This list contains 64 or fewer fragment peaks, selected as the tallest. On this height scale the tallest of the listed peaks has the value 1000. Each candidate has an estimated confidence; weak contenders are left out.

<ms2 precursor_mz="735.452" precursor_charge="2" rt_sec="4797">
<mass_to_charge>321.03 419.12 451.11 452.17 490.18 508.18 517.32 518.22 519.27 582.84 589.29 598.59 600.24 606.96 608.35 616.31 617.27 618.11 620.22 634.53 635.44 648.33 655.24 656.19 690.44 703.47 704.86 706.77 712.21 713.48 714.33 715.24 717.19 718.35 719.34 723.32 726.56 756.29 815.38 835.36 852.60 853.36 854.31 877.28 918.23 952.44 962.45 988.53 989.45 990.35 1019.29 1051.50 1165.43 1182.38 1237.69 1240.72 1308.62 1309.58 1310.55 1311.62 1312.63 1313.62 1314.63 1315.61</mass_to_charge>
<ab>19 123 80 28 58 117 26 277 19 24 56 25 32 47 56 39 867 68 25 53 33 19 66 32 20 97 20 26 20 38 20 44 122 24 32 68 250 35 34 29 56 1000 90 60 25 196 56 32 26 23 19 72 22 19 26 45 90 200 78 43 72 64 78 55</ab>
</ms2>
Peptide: [TMTpro]-NVVPTFGK[TMTpro]
Match confidence: 99%
Modifications: a TMTpro tag on the N-terminus and a TMTpro tag on K8
Elemental formula: C56[13C]14H114N12[15N]4O17
Calculated mass: 1468.8899 Da
Matched intensity: 64%
Backbone bonds with an ion: 7 of 7
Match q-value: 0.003
Observed mass: 1468.889 Da
Specificity: one end was not made by the enzyme
Matched peaks: b1+ 419.12, y1+ 451.11, y1+ isotope 452.17, y2+ 508.18, b2+ 518.22, b2+ isotope 519.27, a3+ 589.29, b3-NH3+ 600.24, b3+ 617.27, b3+ isotope 618.11, y3+ 655.24, y3+ isotope 656.19, b4+ 714.33, parent-H2O++ 726.56, y4+ 756.29, b5+ 815.38, y5-H2O+ 835.36, y5+ 853.36, y5+ isotope 854.31, y6+ 952.44, b6+ 962.45, y7+ 1051.50

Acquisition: The sample is from Homo sapiens. Digestion protease: trypsin. The instrument was Orbitrap Fusion Lumos, and the fragmentation method was CID. Fragment tolerance: 0.5 m/z.